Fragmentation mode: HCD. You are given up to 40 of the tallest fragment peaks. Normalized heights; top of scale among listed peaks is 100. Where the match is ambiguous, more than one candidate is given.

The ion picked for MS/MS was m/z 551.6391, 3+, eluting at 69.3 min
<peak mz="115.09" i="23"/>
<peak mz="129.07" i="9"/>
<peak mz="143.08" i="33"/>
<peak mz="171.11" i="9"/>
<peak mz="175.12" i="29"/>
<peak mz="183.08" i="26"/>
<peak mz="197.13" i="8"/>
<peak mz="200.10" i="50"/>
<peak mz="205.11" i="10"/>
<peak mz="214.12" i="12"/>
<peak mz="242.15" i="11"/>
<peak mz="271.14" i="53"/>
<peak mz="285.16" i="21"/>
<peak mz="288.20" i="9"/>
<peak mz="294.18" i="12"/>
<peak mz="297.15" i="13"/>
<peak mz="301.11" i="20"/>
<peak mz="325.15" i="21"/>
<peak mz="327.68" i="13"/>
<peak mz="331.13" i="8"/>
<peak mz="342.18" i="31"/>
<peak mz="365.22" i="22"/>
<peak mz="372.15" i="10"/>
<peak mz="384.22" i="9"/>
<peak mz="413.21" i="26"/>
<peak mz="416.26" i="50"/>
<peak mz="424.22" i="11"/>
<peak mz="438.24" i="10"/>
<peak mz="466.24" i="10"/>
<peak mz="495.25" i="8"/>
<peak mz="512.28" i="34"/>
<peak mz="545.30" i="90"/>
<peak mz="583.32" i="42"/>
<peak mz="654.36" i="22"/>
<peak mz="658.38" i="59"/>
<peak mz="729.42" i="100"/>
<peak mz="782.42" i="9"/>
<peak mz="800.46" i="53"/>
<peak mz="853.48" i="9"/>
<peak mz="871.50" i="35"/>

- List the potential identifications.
  AAQAAVAAQAAALEQLR
Estimated confidence: firm
Other possibilities: none close

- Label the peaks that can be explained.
  115.09 (a2), 143.08 (b2), 171.11 (int(AV)), 175.12 (y1), 200.10 (int(AQ)), 214.12 (int(AAA)), 242.15 (int(QL)), 271.14 (b3), 288.20 (y2), 325.15 (b4-17), 342.18 (b4), 365.22 (y6^2), 413.21 (b5), 416.26 (y3), 495.25 (b6-17), 512.28 (b6), 545.30 (y4), 583.32 (b7), 654.36 (b8), 658.38 (y5), 729.42 (y6), 782.42 (b9), 800.46 (y7), 853.48 (y8-18), 871.50 (y8)

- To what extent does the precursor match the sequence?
  The expected m/z is 551.6408, making the error -3.1 ppm.